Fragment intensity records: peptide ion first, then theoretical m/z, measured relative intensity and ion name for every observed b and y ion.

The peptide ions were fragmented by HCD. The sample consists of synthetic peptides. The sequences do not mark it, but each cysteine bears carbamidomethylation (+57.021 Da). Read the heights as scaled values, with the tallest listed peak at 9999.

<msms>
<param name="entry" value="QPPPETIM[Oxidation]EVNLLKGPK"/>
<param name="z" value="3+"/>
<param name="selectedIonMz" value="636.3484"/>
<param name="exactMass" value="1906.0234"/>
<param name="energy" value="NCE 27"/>
<masses>147.113 226.119 244.166 301.187 385.250 429.282 434.784 542.366 572.823 629.365 655.450 679.889 744.411 769.493 792.937 841.463 868.561 997.604 1144.639</masses>
<heights>191 93 77 501 78 179 233 268 543 232 217 481 334 1043 4091 9999 265 334 193</heights>
<ion>"y1" "b2" "y2" "y3" "y7++" "y4" "y8++" "y5" "y10++" "y11++" "y6" "y12++" "y13++" "y7" "y14++" "y15++" "y8" "y9" "y10"</ion>
</msms>

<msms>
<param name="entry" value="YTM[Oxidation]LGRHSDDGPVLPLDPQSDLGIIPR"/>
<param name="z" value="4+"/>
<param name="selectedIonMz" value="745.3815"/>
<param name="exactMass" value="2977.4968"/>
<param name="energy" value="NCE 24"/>
<masses>175.119 272.172 385.256 412.154 498.340 520.249 548.311 555.361 596.756 605.825 625.267 660.988 668.445 673.793 710.893 723.328 732.685 738.360 779.870 783.472 828.396 856.457 870.504 884.938 942.451 998.563 1095.616 1156.037 1192.505 1210.643 1241.089 1445.648</masses>
<heights>549 3117 2276 97 1058 98 9999 6122 266 664 576 228 1482 666 707 6074 148 184 9838 1210 590 241 3139 1110 6386 640 1326 634 300 266 275 181</heights>
<ion>"y1" "y2" "y3" "b3" "y4" "b14+++" "y10++" "y5" "b10++" "y11++" "b11++" "b18+++" "y6" "b12++" "y13++" "b13++" "b20+++" "b6" "b14++" "y7" "b15++" "y24+++" "y8" "b16++" "b17++" "y9" "y10" "b21++" "b10" "y11" "b23++" "b13"</ion>
</msms>

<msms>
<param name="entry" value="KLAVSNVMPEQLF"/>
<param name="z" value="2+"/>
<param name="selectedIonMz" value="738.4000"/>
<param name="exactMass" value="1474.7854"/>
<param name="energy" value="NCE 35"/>
<masses>166.086 242.186 279.170 313.223 356.721 407.229 412.292 422.241 470.768 499.324 535.289 613.367 633.324 655.860 712.435 764.365 843.476 940.528 1069.571 1197.630</masses>
<heights>2849 274 2998 604 267 435 1488 188 172 374 156 1229 1601 236 4572 420 9999 212 2040 2031</heights>
<ion>"y1" "b2" "y2" "b3" "b7++" "y3" "b4" "b8++" "b9++" "b5" "b10++" "b6" "y5" "b12++" "b7" "y6" "b8" "b9" "b10" "b11"</ion>
</msms>

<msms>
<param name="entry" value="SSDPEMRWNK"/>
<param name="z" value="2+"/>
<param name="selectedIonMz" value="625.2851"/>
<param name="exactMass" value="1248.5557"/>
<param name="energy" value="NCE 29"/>
<masses>147.113 175.071 261.156 290.098 447.235 480.740 516.194 538.253 581.769 603.336 734.377 803.335 863.419 960.472 989.415 1075.499 1103.458</masses>
<heights>707 580 262 473 109 9999 231 1501 481 373 1030 250 643 3440 283 649 512</heights>
<ion>"y1" "b2" "y2" "b3" "y3" "y7++" "b5" "y8++" "y9++" "y4" "y5" "b7" "y6" "y7" "b8" "y8" "b9"</ion>
</msms>

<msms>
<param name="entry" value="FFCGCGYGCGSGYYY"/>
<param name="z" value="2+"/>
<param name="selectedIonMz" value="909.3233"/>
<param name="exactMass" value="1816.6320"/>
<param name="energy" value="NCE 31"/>
<masses>182.081 295.144 345.145 455.175 512.196 672.227 729.248 892.312 949.333 1109.364 1310.439</masses>
<heights>4948 1042 9999 2379 1258 1994 1769 2780 1572 1042 1522</heights>
<ion>"y1" "b2" "y2" "b3" "b4" "b5" "b6" "b7" "b8" "b9" "b12"</ion>
</msms>

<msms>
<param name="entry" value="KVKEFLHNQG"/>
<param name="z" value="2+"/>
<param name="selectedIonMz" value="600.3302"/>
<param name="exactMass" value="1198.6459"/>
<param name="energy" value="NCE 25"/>
<masses>204.098 228.171 318.141 455.200 486.749 498.785 536.283 562.814 568.284 715.352 745.461 844.395 882.520 972.490 1071.558</masses>
<heights>1514 1513 1197 2012 1734 2171 1713 9999 1376 1091 1313 1405 1937 3878 1498</heights>
<ion>"y2" "b2" "y3" "y4" "y8++" "b8++" "y9++" "b9++" "y5" "y6" "b6" "y7" "b7" "y8" "y9"</ion>
</msms>

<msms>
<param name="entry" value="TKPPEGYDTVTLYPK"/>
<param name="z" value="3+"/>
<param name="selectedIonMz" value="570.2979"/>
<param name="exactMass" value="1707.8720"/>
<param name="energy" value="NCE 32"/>
<masses>147.113 230.150 244.166 260.660 277.153 311.184 327.203 360.718 387.195 407.229 444.709 495.232 520.313 544.767 553.298 610.320 621.361 691.846 720.429 740.372 773.383 804.419 821.477 888.410 936.504 989.457 1088.526 1099.567 1156.589 1189.573 1285.631 1382.684</masses>
<heights>920 3613 9999 70 64 327 78 131 73 3413 200 150 1460 53 281 598 7411 825 2519 4619 556 244 1687 962 1416 1420 251 72 297 118 186 94</heights>
<ion>"y1" "b2" "y2" "y4++" "b5++" "y5++" "b3" "y6++" "b7++" "y3" "b8++" "b9++" "y4" "b10++" "b5" "b6" "y5" "y12++" "y6" "y13++" "b7" "y14++" "y7" "b8" "y8" "b9" "b10" "y9" "y10" "b11" "y11" "y12"</ion>
</msms>